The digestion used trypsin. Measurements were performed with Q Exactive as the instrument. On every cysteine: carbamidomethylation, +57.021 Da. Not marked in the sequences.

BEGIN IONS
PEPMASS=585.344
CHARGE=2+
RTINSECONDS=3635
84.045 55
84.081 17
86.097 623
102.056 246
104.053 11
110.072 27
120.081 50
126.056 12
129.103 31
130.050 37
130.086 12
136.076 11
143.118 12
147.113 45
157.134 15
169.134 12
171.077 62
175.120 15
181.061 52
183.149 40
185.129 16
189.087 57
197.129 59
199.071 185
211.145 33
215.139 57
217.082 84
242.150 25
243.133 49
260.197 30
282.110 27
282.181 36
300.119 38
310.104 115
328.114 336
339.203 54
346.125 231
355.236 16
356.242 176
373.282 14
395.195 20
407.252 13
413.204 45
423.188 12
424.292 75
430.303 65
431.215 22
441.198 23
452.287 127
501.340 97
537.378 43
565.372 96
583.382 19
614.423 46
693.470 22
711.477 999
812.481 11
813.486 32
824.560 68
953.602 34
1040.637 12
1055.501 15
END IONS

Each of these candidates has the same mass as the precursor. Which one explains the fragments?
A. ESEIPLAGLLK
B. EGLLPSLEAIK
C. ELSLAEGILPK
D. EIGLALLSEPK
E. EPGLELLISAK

ESEIPLAGLLK, candidate A.

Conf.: near certain
Peak assignments: 147.11: y1, 260.20: y2, 373.28: y3, 430.30: y4, 501.34: y5, 614.42: y6, 711.48: y7, 356.24: y7++, 824.56: y8, 953.60: y9, 1040.64: y10, 217.08: b2, 346.13: b3, 129.10: y1-H2O, 130.09: y1-NH3, 199.07: b2-H2O, 328.11: b3-H2O, 441.20: b4-H2O, 102.06: a1, 189.09: a2, 157.13: internal LA-CO, 183.15: internal IP-CO, 185.13: internal LA, 211.15: internal IP, 215.14: internal EI-CO, 242.15: internal LAG, 243.13: internal EI, 282.18: internal PLA, 339.20: internal PLAG, 355.24: internal LAGL, 452.29: internal PLAGL, 565.37: internal PLAGLL, 84.05: imm. E-H2O, 84.08: imm. K-NH3, 86.10: imm. L/I